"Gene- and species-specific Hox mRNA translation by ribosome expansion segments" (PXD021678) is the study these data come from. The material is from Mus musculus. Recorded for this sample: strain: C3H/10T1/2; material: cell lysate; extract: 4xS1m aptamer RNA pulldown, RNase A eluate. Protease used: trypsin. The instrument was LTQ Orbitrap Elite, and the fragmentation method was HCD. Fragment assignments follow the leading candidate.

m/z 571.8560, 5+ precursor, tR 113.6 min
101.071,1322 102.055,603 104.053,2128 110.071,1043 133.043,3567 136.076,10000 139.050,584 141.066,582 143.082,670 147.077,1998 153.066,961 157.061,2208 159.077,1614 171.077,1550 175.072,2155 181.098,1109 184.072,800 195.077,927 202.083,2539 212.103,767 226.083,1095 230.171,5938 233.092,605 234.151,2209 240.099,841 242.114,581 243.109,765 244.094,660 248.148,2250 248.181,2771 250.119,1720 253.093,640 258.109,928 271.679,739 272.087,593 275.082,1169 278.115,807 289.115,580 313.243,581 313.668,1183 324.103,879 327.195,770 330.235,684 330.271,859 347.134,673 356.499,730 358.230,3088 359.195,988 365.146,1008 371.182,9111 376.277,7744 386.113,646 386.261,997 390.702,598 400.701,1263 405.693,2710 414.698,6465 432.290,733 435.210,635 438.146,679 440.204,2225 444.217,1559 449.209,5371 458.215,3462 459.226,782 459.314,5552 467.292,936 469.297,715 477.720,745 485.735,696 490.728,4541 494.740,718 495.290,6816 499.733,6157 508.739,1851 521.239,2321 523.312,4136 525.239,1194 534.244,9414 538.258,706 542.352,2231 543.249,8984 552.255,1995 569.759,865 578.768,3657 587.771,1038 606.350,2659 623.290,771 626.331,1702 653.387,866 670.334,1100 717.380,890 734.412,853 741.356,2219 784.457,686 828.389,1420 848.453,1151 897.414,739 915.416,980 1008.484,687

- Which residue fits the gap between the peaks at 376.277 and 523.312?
  The difference is 147.035, which corresponds to methionine (M) with oxidation, residue mass 147.035.

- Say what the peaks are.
  101.071: Q immonium
104.053: M immonium
110.071: H immonium
133.043: C(cam) immonium
136.076: Y immonium
141.066: int. SA-H2O
143.082: int. AA
147.077: int. SS-CO
157.061: int. SS-H2O
159.077: int. SA
175.072: int. SS
184.072: int. SN-H2O
202.083: int. SN
230.171: tag ion
243.109: int. NQ
248.148: b2^2
250.119: int. NY-CO
275.082: int. C[Carbamidomethyl]N
278.115: int. NY
289.115: int. SSN
313.668: b3^2
324.103: int. YC[Carbamidomethyl]
330.235: a1
347.134: int. SNY-H2O
358.230: b1
365.146: int. SNY
371.182: b4^2
376.277: y1
405.693: b5-H2O^2
414.698: b5^2
438.146: int. NYC[Carbamidomethyl]
449.209: b6-H2O^2
458.215: b6^2
459.314: y2-CH4SO
467.292: a2
495.290: b2
499.733: b7-H2O^2
508.739: b7^2
523.312: y2
543.249: b8-H2O^2
552.255: b8^2
578.768: b9-H2O^2
587.771: b9^2
606.350: y3-CH4SO
623.290: b10^2
626.331: b3
734.412: y4-CH4SO
741.356: b4
828.389: b5
848.453: y5-CH4SO
897.414: b6-H2O
915.416: b6
1008.484: y6-CH4SO

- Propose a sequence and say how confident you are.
  * [TMT6plex]-QHMDSSTSAASSSNYC[Carbamidomethyl]NQM[Oxidation]M[Oxidation]K[TMT6plex] (near certain, 99%)

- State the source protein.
  Ribonuclease pancreatic (RNASE1, P61823, Bos taurus), residues 37 to 57.

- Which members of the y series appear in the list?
  y1 and y2.

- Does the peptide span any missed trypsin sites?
  None present.